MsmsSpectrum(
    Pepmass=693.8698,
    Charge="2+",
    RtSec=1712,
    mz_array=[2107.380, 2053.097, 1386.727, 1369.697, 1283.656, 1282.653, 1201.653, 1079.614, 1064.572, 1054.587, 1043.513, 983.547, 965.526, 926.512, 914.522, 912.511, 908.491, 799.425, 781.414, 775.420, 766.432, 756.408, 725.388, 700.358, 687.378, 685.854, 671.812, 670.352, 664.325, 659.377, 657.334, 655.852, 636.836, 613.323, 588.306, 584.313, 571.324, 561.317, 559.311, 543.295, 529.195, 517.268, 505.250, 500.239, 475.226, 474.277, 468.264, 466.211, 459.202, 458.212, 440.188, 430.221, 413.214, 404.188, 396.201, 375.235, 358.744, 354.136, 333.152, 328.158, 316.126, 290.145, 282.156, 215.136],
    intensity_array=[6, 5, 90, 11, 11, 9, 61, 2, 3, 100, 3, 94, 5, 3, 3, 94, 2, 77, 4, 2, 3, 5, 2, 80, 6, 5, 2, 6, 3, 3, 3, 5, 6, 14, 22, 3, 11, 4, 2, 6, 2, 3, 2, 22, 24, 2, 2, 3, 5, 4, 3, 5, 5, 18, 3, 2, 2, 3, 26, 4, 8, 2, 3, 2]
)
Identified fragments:
m/z 316.126: b3-NH3
m/z 333.152: b3
m/z 354.136: internal SHE
m/z 404.188: b4
m/z 413.214: y3
m/z 475.226: b5
m/z 500.239: y4
m/z 588.306: b6
m/z 613.323: y5
m/z 636.836: y12²⁺
m/z 670.352: b7-NH3
m/z 687.378: b7
m/z 700.358: y6
m/z 756.408: b8-H2O
m/z 781.414: y7-H2O
m/z 799.425: y7
m/z 912.511: y8
m/z 965.526: y9-H2O
m/z 983.547: y9
m/z 1054.587: y10
m/z 1201.653: y11
m/z 1386.727: precursor
Best hit: NAFAALVSISHEK
Match confidence: 99%
Alternatives: none found
Mods: none; Formula: C62H99N17O19; Monoisotopic mass: 1385.7303 Da; Precursor mass error: -3.8 ppm; Intensity explained: 83%; Protein's organism: Periconia digitata; Neutral mass: 1385.725 Da; Order not shown by the fragments: H11-K13

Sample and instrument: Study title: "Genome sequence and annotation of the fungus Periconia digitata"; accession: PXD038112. Sample source (organism): Periconia digitata. Sample details: strain: Y3 (CNCM I-4278); material: mycelium. For digestion, trypsin was used. The experiment used timsTOF Pro as its mass spectrometer.